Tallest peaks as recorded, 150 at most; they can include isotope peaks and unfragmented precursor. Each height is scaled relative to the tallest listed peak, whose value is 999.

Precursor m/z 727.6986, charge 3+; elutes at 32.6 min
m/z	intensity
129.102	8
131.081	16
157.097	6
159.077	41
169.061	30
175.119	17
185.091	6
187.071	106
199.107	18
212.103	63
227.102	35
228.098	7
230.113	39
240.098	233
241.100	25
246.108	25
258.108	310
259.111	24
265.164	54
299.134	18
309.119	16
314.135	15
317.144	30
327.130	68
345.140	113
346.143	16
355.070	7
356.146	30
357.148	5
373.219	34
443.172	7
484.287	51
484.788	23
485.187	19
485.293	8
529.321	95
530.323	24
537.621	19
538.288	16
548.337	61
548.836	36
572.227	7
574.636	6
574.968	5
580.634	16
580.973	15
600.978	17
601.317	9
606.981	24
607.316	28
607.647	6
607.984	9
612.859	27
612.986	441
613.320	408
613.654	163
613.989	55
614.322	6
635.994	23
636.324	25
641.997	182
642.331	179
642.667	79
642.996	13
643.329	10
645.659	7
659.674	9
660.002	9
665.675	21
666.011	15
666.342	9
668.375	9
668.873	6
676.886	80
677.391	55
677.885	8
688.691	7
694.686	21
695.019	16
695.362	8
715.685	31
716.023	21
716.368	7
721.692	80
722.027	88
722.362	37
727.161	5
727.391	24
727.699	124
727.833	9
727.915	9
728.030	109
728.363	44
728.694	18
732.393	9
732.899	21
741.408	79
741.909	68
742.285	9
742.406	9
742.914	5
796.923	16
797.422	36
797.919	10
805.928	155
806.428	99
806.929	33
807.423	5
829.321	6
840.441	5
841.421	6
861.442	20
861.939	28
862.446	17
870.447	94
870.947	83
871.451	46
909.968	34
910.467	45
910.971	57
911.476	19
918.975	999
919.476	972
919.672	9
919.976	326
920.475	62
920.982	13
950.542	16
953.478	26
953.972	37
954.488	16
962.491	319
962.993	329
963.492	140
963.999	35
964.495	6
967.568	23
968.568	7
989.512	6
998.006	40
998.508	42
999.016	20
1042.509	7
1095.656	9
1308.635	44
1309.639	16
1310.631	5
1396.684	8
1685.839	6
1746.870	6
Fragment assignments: y1 +R 175.119 | y3 +PT 373.219 | y4 +R 529.321 | y4^2 265.164 | y8 967.568 | y8^2 484.287 | y9 +K 1095.656 | y9^2 548.337 | y10^2 +E 612.859 | y11^2 +Q 676.886 | y12^2 +E 741.408 | y13^2 +E 805.928 | y14^2 +E 870.447 | y15^2 +P 918.975 | y16^2 +S 962.491 | y16^3 641.997 | y17^2 +A 998.006 | y17^3 665.675 | y18^3 +S 694.686 | b2 +(ac)-GS 187.071 | b3 +A 258.108 | b4 +S 345.140 | b8 829.321 | y8-NH3 950.542 | y11-NH3^2 668.375 | y12-NH3^2 732.899 | y13-H2O^2 796.923 | y13-NH3^2 797.422 | y14-H2O^2 861.442 | y14-NH3^2 861.939 | y15-H2O^2 909.968 | y15-NH3^2 910.467 | y16-NH3^2 953.972 | b2-H2O 169.061 | b3-H2O 240.098 | b4-H2O 327.130 | a2 159.077 | a3 230.113 | a4 317.144 | p-H2O^3 721.692 | p^3 727.699 | int SP-CO 157.097 | int SP 185.091 | int PT 199.107 | int PE 227.102 | int SAS-H2O 228.098 | int SAS 246.108 | int SPE 314.135 | int PEE 356.146 | int PEEE 485.187 | int PEEEQE 742.285 | b3-H2O isotope 241.100 | b3 isotope 259.111 | b4 isotope 346.143 | int PEE isotope 357.148 | y8^2 isotope 484.788 | y8^2 2nd isotope 485.293 | y4 isotope 530.323 | y9^2 isotope 548.836 | y16^3 isotope 642.331 | y16^3 2nd isotope 642.667 | y16^3 3rd isotope 642.996 | y17^3 isotope 666.011 | y17^3 2nd isotope 666.342 | y11-NH3^2 isotope 668.873 | y11^2 isotope 677.391 | y18^3 isotope 695.019 | p-H2O^3 isotope 722.027 | p-H2O^3 2nd isotope 722.362 | p^3 isotope 728.030 | p^3 2nd isotope 728.363 | p^3 3rd isotope 728.694 | y12^2 isotope 741.909 | y12^2 2nd isotope 742.406 | y12^2 3rd isotope 742.914 | y13-NH3^2 isotope 797.919 | y13^2 isotope 806.428 | y13^2 2nd isotope 806.929 | y14-NH3^2 isotope 862.446 | y14^2 isotope 870.947 | y14^2 2nd isotope 871.451 | y15-NH3^2 isotope 910.971 | y15-NH3^2 2nd isotope 911.476 | y15^2 isotope 919.476 | y15^2 2nd isotope 919.976 | y15^2 3rd isotope 920.475 | y16^2 isotope 962.993 | y16^2 2nd isotope 963.492 | y16^2 3rd isotope 963.999 | y8 isotope 968.568 | y17^2 isotope 998.508 | y17^2 2nd isotope 999.016
Top candidate: (ac)-GSASPEEEQEKPILDRPTR
Estimated confidence: 99%
PTMs: acetylation on the N-terminus
Theoretical neutral mass: 2180.0709 Da
Mass error: +1.4 ppm
Share of listed intensity explained: 80%
Protein match: SUZ RNA-binding domain-containing (SZRD1, Q7Z422)
Protein's organism: Homo sapiens
Observed mass: 2180.074 Da

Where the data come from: This sample is of Homo sapiens origin. Peptide fragmentation: HCD.